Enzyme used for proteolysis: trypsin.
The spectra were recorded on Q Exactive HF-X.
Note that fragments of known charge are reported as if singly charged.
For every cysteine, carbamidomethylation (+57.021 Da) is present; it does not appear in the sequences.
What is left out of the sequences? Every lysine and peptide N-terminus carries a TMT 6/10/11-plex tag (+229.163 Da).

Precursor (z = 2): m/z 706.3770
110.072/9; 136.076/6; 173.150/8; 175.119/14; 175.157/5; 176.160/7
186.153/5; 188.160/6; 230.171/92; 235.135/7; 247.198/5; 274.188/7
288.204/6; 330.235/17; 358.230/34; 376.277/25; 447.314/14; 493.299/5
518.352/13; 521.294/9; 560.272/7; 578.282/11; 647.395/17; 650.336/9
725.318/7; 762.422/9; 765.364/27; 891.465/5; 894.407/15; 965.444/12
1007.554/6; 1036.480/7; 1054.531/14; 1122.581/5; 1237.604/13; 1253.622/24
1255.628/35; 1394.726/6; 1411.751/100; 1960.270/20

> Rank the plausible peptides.
QYEDEAAK
Conf.: almost certain, 99%

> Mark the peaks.
precursor+ (1411.751), tag ion (230.171), b1+ (358.230), b4+ (765.364), y1+ (376.277), a1+ (330.235), y4+ (647.395), b5+ (894.407), y7+ (1054.531), y2+ (447.314), y3+ (518.352), b6+ (965.444), b2+ (521.294), b3+ (650.336), y5+ (762.422), b7+ (1036.480), Y immonium (136.076), y6+ (891.465), a2+ (493.299)

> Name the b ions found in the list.
b1, b2, b3, b4, b5, b6 and b7.

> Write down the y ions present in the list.
y1, y2, y3, y4, y5, y6 and y7.